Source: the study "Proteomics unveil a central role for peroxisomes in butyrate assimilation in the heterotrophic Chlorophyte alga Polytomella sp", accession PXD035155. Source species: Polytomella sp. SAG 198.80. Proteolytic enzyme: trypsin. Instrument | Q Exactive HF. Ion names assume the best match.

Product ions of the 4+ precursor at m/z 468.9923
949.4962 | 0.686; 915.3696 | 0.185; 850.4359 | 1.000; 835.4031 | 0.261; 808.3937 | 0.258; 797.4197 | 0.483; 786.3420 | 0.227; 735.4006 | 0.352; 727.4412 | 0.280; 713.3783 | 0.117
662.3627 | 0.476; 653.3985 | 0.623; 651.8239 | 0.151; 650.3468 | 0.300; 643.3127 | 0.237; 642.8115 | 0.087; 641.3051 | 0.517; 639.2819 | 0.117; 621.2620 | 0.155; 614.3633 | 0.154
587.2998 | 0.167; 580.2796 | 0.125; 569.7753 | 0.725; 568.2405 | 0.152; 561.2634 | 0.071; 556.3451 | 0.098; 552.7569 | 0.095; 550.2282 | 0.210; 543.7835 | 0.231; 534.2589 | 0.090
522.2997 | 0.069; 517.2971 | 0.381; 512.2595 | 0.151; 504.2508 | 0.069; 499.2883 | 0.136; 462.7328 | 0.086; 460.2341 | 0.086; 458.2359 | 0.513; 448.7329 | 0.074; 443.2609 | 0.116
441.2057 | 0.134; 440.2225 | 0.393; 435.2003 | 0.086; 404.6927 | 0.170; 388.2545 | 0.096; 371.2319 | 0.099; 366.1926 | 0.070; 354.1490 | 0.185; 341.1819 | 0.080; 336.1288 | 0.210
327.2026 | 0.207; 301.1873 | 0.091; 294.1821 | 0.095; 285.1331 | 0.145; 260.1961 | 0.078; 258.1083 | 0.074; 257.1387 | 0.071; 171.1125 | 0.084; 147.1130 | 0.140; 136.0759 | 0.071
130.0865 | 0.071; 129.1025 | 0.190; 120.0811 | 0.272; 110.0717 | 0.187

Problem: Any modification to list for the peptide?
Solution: The answer is no.

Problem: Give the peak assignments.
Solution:
850.4359: y7
569.7753: b10++
949.4962: y8
458.2359: b4
440.2225: b4-H2O
517.2971: y4
735.4006: y6
120.0811: b2-H2O++
643.3127: y11-NH3++
543.7835: y9++
129.1025: y1-H2O
110.0717: immonium H
587.2998: y10++
651.8239: y11++
512.2595: b9++
147.1130: y1
499.2883: y4-H2O
441.2057: b4-NH3
371.2319: y3-NH3
388.2545: y3
642.8115: y11-H2O++
462.7328: b8++
260.1961: y2
258.1083: internal EQ
130.0865: y1-NH3
561.2634: b10-NH3++

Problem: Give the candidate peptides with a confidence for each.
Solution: KQNSIESHVDAFEQLK
Estimated confidence: 0.99

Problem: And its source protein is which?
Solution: Glutamine amidotransferase type-2 domain-containing protein (PPAR00522_LOCUS19650, A0A7S0VRE8, Polytomella parva), residues 1637 to 1652 (shared; other genes: 2).